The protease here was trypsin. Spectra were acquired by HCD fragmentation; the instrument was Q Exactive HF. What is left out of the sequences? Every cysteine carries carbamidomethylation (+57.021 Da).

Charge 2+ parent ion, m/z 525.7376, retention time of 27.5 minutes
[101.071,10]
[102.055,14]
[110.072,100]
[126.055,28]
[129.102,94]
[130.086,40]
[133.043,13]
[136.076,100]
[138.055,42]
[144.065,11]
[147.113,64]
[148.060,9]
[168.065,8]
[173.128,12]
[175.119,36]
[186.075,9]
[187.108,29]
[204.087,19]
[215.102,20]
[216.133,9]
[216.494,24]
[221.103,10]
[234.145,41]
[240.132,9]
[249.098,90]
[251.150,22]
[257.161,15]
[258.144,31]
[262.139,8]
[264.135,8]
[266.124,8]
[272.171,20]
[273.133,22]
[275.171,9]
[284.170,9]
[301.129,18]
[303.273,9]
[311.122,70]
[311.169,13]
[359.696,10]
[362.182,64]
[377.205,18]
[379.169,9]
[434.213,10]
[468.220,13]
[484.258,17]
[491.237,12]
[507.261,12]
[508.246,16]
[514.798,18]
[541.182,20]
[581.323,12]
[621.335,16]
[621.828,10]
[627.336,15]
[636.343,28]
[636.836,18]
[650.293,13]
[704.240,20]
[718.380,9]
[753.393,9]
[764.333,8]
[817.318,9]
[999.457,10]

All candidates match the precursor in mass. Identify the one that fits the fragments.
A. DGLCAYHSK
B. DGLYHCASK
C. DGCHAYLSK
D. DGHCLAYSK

Final answer: C, DGCHAYLSK.

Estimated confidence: almost certain, 99%
Marked peaks:
y1 147.113
y2 234.145
y5 581.323
y6 718.380
y6++ 359.696
y8++ 468.220
b5 541.182
b6 704.240
b7 817.318
y1-H2O 129.102
y1-NH3 130.086
y2-H2O 216.133
H immonium 110.072
C(cam) immonium 133.043
Y immonium 136.076